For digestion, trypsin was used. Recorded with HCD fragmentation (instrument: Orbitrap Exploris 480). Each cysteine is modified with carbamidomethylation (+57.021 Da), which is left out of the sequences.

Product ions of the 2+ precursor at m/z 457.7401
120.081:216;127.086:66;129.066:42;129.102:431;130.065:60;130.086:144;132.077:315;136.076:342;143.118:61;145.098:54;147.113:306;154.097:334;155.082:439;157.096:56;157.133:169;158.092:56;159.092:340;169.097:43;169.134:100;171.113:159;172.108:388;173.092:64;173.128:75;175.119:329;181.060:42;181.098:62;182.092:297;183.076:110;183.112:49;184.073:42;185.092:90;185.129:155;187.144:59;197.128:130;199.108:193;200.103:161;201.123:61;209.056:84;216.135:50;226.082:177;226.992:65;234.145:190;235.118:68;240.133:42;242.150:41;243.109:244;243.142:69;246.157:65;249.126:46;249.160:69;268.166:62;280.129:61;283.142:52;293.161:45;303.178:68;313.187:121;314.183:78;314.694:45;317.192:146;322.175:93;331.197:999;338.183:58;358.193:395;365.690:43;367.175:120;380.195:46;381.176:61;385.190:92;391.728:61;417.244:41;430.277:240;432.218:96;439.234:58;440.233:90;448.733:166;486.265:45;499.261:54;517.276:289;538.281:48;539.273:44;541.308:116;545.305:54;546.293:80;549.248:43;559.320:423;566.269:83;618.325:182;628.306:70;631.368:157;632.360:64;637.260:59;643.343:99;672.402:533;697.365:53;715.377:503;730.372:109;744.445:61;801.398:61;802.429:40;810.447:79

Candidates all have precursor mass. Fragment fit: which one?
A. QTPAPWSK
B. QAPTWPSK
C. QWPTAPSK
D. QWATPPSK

The answer is B, QAPTWPSK.

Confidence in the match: firm
Peak annotations: 129.102 is y1-H2O | 130.086 is y1-NH3 | 147.113 is y1 | 159.092 is imm(W) | 172.108 is a2 | 182.092 is b2-H2O | 183.076 is b2-NH3 | 200.103 is b2 | 216.135 is y2-H2O | 234.145 is y2 | 280.129 is b3-NH3 | 313.187 is y3-H2O | 331.197 is y3 | 358.193 is y6^2 | 367.175 is int. PTW-H2O | 380.195 is b4-H2O | 381.176 is b4-NH3 | 385.190 is int. PTW | 448.733 is precursor-H2O^2 | 499.261 is y4-H2O | 517.276 is y4 | 566.269 is b5-H2O | 618.325 is y5 | 697.365 is y6-H2O | 715.377 is y6